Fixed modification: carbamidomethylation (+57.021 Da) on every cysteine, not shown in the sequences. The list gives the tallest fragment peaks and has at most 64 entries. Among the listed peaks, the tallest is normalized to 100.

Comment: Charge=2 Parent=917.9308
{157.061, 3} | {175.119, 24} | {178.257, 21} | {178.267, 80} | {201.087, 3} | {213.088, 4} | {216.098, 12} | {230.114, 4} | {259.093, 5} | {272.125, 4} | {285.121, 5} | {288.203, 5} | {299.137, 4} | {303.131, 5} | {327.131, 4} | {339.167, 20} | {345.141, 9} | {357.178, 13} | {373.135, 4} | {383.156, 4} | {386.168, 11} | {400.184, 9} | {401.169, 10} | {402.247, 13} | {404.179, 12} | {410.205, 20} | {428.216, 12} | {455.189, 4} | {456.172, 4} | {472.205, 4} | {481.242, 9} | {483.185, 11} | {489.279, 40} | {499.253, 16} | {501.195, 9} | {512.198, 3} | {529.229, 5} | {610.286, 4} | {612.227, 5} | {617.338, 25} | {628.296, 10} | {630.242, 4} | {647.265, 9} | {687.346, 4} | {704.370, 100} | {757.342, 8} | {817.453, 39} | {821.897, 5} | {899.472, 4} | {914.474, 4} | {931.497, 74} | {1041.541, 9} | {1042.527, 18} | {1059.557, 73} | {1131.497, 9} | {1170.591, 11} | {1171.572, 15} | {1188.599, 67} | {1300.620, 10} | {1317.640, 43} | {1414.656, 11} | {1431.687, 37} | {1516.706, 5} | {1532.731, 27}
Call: SSQTNEEQNLSQSNIR
Estimated probability: 99%
Alternatives: none in contention
Modifications: none; Precursor mass error: +1.0 ppm; Matched intensity: 72%; Backbone bonds with an ion: 13 of 15; Protein match: Probable succinoglycan biosynthesis transport protein (RHE_CH00229, Q2KDN3); Species: Rhizobium etli; Precursor neutral mass: 1833.847 Da
Annotation:
704.370,y6
931.497,y8
1059.557,y9
1188.599,y10
1317.640,y11
489.279,y4
817.453,y7
1431.687,y12
1532.731,y13
617.338,y5
175.119,y1
1042.527,y9-NH3
1171.572,y10-NH3
402.247,y3
216.098,internal SQ
404.179,b4
1414.656,y12-NH3
386.168,b4-H2O
1170.591,y10-H2O
1300.620,y11-NH3
501.195,b5-NH3
647.265,b6
1131.497,b10
345.141,internal TNE
1041.541,y9-H2O
303.131,b3
259.093,internal EE
821.897,y14-H2O^2
288.203,y2
285.121,b3-H2O
230.114,internal QT
630.242,b6-NH3
914.474,y8-NH3
373.135,internal NEE
687.346,y6-NH3
327.131,internal TNE-H2O
157.061,b2-H2O

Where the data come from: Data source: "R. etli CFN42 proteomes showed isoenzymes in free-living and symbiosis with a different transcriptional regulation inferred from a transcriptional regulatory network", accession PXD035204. The sample material stems from Rhizobium etli CFN 42. Conditions of this sample: strain: CFN42; material: free-living cells; setting: free-living culture; time: 6 h growth; medium: minimal medium with ammonium chloride and succinate. The digesting enzyme was trypsin. Mass spectrometer LTQ, fragmentation HCD.